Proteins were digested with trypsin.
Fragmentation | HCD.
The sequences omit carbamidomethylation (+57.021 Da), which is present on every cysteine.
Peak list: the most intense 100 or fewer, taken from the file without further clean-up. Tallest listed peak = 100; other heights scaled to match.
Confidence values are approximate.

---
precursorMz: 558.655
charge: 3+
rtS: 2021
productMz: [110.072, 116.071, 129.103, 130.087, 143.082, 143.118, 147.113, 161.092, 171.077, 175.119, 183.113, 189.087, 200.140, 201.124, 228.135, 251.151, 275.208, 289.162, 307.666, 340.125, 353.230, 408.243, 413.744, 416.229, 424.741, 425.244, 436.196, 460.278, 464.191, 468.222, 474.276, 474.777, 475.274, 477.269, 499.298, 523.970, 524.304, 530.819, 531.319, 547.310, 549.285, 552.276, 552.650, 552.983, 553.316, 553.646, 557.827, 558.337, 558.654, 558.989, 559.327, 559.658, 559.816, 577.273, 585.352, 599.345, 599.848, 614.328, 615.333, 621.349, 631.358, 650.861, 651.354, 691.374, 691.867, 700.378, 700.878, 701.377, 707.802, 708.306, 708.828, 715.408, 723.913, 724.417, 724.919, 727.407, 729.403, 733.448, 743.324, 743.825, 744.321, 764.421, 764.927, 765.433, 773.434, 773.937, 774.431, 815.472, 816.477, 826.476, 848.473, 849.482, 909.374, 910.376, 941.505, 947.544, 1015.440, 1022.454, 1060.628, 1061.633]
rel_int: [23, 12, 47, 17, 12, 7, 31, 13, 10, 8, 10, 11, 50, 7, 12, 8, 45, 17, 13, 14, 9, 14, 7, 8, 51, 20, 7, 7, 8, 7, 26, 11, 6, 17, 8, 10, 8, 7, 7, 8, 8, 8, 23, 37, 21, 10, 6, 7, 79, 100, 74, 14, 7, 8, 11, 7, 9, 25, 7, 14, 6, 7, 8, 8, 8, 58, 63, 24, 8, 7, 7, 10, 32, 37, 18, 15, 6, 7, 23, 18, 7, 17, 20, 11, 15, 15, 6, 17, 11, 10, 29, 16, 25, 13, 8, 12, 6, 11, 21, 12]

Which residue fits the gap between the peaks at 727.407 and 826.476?
gap=99.069; residue=valine (V); residue mass=99.068

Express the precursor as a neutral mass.
1672.943 Da; that is (m/z − 1.00728) times 3.

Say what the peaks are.
147.113 -> y1 | 275.208 -> y2 | 477.269 -> y4 | 614.328 -> y5 | 307.666 -> y5^2 | 727.407 -> y6 | 826.476 -> y7 | 413.744 -> y7^2 | 941.505 -> y8 | 723.913 -> y12^2 | 228.135 -> b2 | 733.448 -> b6 | 848.473 -> b7 | 424.741 -> b7^2 | 947.544 -> b8 | 474.276 -> b8^2 | 1060.628 -> b9 | 530.819 -> b9^2 | 599.345 -> b10^2 | 700.378 -> b12^2 | 764.421 -> b13^2 | 129.103 -> y1-18 | 130.087 -> y1-17 | 715.408 -> y12-17^2 | 416.229 -> b7-17^2 | 691.374 -> b12-18^2 | 691.867 -> b12-17^2 | 200.140 -> a2 | 552.650 -> prec-18^3 | 552.983 -> prec-17^3 | 558.654 -> prec^3 | 251.151 -> internal LH | 340.125 -> internal HSD | 468.222 -> internal HSDK | 110.072 -> imm H | 425.244 -> b7^2 isotope | 474.777 -> b8^2 isotope | 475.274 -> b8^2 2nd isotope | 531.319 -> b9^2 isotope | 553.316 -> prec-17^3 isotope | 553.646 -> prec-17^3 2nd isotope | 558.989 -> prec^3 isotope | 559.327 -> prec^3 2nd isotope | 559.658 -> prec^3 3rd isotope | 599.848 -> b10^2 isotope | 615.333 -> y5 isotope | 700.878 -> b12^2 isotope | 701.377 -> b12^2 2nd isotope | 724.417 -> y12^2 isotope | 724.919 -> y12^2 2nd isotope | 764.927 -> b13^2 isotope | 765.433 -> b13^2 2nd isotope | 849.482 -> b7 isotope | 1061.633 -> b9 isotope

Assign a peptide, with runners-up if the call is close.
NIVRLHDVLHSDKK (prob. 99%)

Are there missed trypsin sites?
Yes, 2: after R4 and K13.

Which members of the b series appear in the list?
b2, b6, b7, b8, b9, b10, b12 and b13.